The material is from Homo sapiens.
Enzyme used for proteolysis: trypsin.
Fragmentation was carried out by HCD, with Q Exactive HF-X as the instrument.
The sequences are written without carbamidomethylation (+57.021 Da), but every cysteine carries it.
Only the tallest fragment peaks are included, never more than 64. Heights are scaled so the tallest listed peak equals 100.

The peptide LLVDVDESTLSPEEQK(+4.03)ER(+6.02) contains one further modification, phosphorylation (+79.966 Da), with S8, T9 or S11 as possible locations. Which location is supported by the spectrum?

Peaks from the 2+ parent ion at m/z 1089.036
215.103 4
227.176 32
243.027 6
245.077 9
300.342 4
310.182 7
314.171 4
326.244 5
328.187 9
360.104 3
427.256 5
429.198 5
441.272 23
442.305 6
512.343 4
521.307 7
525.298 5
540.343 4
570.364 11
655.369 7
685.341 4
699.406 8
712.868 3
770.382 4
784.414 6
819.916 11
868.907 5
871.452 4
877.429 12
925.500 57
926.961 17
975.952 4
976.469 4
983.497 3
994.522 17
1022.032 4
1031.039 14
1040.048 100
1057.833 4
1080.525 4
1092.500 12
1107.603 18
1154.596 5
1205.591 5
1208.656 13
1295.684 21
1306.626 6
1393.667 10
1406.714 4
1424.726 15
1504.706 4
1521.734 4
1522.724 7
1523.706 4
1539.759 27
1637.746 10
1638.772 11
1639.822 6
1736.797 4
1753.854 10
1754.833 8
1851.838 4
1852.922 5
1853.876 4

Site assignment: S11 (LLVDVDESTLS(+79.97)PEEQK(+4.03)ER(+6.02)). Take y8 at 1092.500 and y9 at 1205.591: this evidence fits S11 and not T9. The site that agrees with y8 at 1092.500, y9 at 1205.591 and y10 at 1306.626 is S11 and not S8.

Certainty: firm, 99%
Marked peaks: 1040.048 = parent-98(2+), 925.500 = y7, 227.176 = b2, 1539.759 = y13-98, 441.272 = b4, 1295.684 = y11-98, 1107.603 = y9-98, 926.961 = y16-98(2+), 994.522 = y8-98, 1424.726 = y12-98, 1208.656 = y10-98, 1092.500 = y8, 877.429 = y15-98(2+), 819.916 = y14-98(2+), 570.364 = y4, 1753.854 = y15-98, 1637.746 = y13, 1393.667 = y11, 245.077 = DE internal, 328.187 = LVD internal, 699.406 = y5, 310.182 = y2, 655.369 = b6, 1522.724 = y12, 442.305 = y3, 784.414 = b7, 1306.626 = y10, 427.256 = LVDV internal, 1205.591 = y9, 1852.922 = y16-98, 429.198 = VDVD internal, 326.244 = b3, 1154.596 = b11-98, 868.907 = y14(2+), 512.343 = a5, 540.343 = b5, 1080.525 = parent-17(2+), 314.171 = VDV internal, 1504.706 = y12-18, 1851.838 = y15, 215.103 = VD internal, 1736.797 = y14, 975.952 = y16(2+), 770.382 = y13-98(2+), 871.452 = b8, 712.868 = y12-98(2+), 983.497 = y17-98(2+)